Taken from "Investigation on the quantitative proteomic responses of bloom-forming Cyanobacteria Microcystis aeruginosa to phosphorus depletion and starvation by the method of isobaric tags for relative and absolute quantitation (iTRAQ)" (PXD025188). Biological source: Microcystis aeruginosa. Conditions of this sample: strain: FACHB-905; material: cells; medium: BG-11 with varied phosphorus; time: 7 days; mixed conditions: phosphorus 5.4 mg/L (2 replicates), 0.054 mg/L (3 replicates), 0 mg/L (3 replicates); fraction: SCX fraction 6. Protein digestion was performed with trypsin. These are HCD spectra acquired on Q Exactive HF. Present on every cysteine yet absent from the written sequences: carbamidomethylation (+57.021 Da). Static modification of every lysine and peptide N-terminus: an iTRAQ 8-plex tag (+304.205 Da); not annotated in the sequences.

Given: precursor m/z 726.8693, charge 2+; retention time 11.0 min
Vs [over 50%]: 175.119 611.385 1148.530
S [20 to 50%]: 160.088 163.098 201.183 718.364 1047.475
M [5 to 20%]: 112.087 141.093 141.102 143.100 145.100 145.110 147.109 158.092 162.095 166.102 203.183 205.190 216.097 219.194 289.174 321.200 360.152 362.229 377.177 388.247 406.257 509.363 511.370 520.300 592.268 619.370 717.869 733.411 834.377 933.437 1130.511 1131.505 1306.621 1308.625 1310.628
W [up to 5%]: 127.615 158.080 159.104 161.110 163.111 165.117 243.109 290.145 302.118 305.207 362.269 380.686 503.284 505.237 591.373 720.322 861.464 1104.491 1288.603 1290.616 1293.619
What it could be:
* TNVNQSQSDR (confidence 99%)
Modifications: only the fixed ones
Molecular formula: C50[13C]7H97N20[15N]O23
Error: -2.1 ppm
Matched intensity: 36%
Backbone bonds with an ion: 9 of 9
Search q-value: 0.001
Protein's organism: Microcystis aeruginosa
Observed mass: 1451.724 Da
Stretches of unproven order: none
Explained peaks:
175.119: y1
290.145: y2
377.177: y3
505.237: y4
592.268: y5
720.322: y6
834.377: y7
933.437: y8
1047.475: y9
406.257: b1
520.300: b2
619.370: b3
733.411: b4
861.464: b5
158.092: y1-NH3
360.152: y3-NH3
503.284: b2-NH3
591.373: a3
717.869: parent-H2O++
718.364: parent-NH3++
112.087: imm R-NH3